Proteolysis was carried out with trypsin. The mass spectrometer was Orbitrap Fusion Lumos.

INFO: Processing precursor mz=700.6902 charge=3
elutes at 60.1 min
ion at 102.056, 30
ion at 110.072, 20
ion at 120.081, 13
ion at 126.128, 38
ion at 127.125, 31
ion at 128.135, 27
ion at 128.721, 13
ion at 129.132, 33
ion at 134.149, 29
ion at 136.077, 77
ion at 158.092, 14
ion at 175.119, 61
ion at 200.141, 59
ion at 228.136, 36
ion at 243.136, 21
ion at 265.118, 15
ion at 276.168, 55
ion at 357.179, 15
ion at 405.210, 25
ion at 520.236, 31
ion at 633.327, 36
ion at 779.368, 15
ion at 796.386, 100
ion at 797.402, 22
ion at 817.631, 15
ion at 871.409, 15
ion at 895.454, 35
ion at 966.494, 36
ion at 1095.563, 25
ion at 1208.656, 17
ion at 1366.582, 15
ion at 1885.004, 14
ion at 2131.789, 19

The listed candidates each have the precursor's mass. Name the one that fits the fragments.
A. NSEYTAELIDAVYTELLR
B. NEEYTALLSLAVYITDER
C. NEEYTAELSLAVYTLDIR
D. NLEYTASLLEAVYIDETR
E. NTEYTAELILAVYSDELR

Answer D: NLEYTASLLEAVYIDETR. The counts of b and y ions that match are 1 for A, 6 for B, 1 for C, 11 for D and 1 for E.

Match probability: 0.99
Peak identities:
102.056  immonium E
136.077  immonium Y
158.092  y1-NH3
175.119  y1
200.141  a2
228.136  b2
243.136  internal-LE
265.118  internal-YT
276.168  y2
357.179  b3
405.210  y3
520.236  b4
633.327  y5
779.368  b7
796.386  y6
895.454  y7
966.494  y8